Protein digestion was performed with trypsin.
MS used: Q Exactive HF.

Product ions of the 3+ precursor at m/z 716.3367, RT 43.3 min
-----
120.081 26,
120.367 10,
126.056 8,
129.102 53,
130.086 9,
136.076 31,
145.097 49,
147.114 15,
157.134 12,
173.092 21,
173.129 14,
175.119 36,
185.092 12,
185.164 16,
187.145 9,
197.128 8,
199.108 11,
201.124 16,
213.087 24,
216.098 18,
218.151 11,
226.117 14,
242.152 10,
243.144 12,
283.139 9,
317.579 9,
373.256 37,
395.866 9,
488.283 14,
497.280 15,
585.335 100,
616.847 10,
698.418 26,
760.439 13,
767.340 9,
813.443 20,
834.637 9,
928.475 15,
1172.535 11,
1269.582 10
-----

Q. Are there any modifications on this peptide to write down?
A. No, nothing to report.

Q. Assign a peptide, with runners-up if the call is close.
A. TANKYNEGPDEDDLPDVVR (confidence 99%)

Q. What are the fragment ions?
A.
136.076,imm Y
145.097,a2
173.092,b2
175.119,y1
185.092,int(PD-CO)
213.087,int(PD)
243.144,int(NK)
373.256,y3
488.283,y4
585.335,y5
698.418,y6
813.443,y7
928.475,y8
1172.535,y10
1269.582,y11